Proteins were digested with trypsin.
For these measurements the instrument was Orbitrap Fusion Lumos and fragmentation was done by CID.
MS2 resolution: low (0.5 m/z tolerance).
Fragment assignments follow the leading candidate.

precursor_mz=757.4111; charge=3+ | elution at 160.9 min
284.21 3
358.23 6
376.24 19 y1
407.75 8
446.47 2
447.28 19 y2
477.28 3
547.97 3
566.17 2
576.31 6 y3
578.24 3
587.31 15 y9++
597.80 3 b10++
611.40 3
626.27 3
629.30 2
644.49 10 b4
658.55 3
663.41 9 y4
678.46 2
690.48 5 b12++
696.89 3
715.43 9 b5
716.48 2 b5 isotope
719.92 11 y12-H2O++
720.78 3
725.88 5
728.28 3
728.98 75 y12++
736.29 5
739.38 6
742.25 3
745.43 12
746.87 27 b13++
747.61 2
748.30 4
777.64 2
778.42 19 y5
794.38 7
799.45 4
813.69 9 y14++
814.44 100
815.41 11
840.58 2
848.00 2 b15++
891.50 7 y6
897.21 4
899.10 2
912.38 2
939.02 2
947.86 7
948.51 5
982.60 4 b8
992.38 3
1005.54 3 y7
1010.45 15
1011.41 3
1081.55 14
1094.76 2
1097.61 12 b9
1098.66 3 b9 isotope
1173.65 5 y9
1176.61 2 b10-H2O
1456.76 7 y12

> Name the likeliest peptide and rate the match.
(+229.16)-SVEVAVPADPANLDSEAK(+229.16)
How sure: secure